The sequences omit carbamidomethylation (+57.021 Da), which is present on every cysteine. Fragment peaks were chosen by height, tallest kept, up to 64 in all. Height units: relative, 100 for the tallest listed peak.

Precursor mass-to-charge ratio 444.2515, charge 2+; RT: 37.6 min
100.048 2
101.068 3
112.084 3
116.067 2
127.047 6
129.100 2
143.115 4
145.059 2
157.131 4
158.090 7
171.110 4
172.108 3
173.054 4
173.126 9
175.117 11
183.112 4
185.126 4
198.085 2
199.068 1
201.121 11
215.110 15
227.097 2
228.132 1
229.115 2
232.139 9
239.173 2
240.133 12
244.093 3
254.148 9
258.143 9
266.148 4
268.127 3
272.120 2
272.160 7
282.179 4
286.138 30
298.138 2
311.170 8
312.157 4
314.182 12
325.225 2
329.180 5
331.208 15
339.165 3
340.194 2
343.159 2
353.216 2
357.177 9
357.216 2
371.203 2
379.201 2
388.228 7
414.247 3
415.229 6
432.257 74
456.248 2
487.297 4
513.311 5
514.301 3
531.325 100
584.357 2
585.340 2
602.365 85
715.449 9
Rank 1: GDLAVTVGR [99%]
Mods: none
Elemental formula: C37H66N12O13
Error: +1.4 ppm
Intensity explained: 77%
Fragment assignments:
a2	145.059
y1-NH3	158.090
b2	173.054
y1	175.117
y2-NH3	215.110
y2	232.139
int. AVT-H2O	254.148
a3	258.143
b3-H2O	268.127
int. AVT	272.160
b3	286.138
y3-NH3	314.182
a4	329.180
y3	331.208
b4-H2O	339.165
b4	357.177
int. VTVG	357.216
y4-H2O	414.247
y4-NH3	415.229
y4	432.257
b5	456.248
y5-H2O	513.311
y5-NH3	514.301
y5	531.325
y6-H2O	584.357
y6-NH3	585.340
y6	602.365
y7	715.449

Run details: The sample under study is from Arabidopsis thaliana. Protein correlation profiling of native soluble leaf extracts from Arabidopsis to predict the composition of endogenous protein complexes. RuBisCO-depleted cytosol-enriched extracts from two biological replicates were separated by size exclusion and ion exchange chromatography, and each fraction was analysed by label-free LC-MS/MS; elution profiles were clustered to predict complexes. Proteins were digested with trypsin.